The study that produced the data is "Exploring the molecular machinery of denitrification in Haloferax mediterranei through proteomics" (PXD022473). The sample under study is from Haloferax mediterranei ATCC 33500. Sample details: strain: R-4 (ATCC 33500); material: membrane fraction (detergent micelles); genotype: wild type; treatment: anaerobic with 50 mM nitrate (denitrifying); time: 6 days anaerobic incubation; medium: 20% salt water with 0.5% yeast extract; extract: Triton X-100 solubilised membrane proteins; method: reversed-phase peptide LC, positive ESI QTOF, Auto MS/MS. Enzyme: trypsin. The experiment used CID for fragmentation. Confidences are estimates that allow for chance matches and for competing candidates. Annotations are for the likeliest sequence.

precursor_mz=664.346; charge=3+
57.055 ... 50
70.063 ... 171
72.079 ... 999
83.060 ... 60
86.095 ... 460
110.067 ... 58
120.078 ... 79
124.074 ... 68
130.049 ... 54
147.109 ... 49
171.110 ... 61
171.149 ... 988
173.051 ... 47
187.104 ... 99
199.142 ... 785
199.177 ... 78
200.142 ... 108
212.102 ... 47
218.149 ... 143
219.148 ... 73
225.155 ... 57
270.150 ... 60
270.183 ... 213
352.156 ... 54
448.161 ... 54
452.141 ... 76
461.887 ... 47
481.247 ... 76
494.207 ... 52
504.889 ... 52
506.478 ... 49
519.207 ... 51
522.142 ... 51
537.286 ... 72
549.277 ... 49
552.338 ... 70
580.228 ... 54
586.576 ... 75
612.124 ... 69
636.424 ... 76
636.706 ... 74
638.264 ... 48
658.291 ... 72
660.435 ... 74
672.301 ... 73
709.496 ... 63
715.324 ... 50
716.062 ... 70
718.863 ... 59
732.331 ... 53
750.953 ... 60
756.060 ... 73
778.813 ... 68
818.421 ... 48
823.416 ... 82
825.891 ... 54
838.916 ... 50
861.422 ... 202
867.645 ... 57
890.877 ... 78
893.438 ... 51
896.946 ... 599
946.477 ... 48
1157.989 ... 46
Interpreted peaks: 72.079: immonium V; 171.149: a2; 199.142: b2; 896.946: y16++; 86.095: immonium L/I; 270.183: b3; 861.422: y15++; 218.149: y2; 823.416: y7; 120.078: immonium F; 537.286: y9++; 718.863: y12++; 825.891: y14++; 946.477: y17++
Peptide: VVAAS(fo)VDTFLHYAEEIAK
Assignment confidence: 0.35
Also possible: none of these, 0.65
Observed mass: 1990.016 Da